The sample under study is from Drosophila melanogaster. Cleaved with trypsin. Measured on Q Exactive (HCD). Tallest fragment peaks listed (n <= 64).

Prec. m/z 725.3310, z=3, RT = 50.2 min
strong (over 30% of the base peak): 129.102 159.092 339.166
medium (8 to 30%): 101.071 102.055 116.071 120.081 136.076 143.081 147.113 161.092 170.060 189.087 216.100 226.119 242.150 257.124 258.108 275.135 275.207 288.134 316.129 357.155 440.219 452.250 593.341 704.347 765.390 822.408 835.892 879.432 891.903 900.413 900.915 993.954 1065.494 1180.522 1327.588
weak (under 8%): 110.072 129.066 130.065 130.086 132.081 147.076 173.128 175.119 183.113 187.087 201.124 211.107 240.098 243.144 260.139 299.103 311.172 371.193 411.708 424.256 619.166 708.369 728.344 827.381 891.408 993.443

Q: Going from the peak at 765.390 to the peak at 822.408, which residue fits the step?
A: The step is 57.018; glycine (G) has residue mass 57.021 and matches it.

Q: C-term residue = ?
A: Lysine, symbol K.

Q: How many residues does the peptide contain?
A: It has 21 residues.

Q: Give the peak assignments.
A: 147.113 -> y1; 275.207 -> y2; 593.341 -> y6; 708.369 -> y7; 765.390 -> y8; 822.408 -> y9; 411.708 -> y9++; 879.432 -> y10; 440.219 -> y10++; 1065.494 -> y12; 1180.522 -> y13; 1327.588 -> y14; 728.344 -> y15++; 835.892 -> y17++; 900.413 -> y18++; 993.443 -> y19++; 189.087 -> b2; 129.102 -> y1-H2O; 130.086 -> y1-NH3; 827.381 -> y17-NH3++; 891.408 -> y18-H2O++; 891.903 -> y18-NH3++; 357.155 -> b3-H2O; 161.092 -> a2; 243.144 -> int NK; 260.139 -> int TW-CO; 288.134 -> int TW; 316.129 -> int WE; 102.055 -> immonium E; 120.081 -> immonium F; 159.092 -> immonium W; 900.915 -> y18++ iso1

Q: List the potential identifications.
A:
1. STWETNKFN[Deamidated]GEGGGDGGGFKK, 0.99

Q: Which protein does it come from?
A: Nopp140, isoform E (Nopp140, M9PFZ1), residues 662 to 682.